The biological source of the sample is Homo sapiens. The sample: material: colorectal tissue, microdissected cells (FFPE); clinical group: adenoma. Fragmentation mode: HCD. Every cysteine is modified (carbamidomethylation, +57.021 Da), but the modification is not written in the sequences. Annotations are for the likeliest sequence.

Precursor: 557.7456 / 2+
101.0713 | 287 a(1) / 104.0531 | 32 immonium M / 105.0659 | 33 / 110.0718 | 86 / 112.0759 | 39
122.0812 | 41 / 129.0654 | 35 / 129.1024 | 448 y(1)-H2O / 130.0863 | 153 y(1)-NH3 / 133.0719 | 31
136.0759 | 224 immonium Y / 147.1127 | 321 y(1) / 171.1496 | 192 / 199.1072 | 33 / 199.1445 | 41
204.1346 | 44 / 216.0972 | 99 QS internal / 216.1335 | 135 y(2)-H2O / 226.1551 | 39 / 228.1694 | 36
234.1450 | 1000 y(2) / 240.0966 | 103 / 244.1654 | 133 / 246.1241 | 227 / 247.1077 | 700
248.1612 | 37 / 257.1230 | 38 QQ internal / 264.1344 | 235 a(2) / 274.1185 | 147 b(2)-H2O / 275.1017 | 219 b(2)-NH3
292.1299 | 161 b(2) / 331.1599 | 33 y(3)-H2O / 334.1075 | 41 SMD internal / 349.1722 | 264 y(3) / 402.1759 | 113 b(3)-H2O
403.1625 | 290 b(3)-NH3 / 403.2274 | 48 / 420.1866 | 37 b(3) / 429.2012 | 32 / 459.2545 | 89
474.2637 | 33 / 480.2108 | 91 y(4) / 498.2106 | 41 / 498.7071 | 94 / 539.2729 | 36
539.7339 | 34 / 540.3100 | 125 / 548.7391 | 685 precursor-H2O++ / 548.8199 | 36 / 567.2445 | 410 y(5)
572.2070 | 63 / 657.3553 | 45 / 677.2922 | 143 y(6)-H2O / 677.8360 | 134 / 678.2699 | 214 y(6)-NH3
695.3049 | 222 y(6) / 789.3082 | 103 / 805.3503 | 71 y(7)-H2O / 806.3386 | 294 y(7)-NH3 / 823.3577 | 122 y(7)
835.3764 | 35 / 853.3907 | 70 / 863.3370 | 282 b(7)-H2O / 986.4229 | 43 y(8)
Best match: QYQQSMDSK 0.99
Mods: none; Precursor error: +0.5 ppm; Bond coverage: 8 of 8; From protein: Small acidic protein (SMAP, O00193); Residues: 83-91; Residues the ladder does not order: none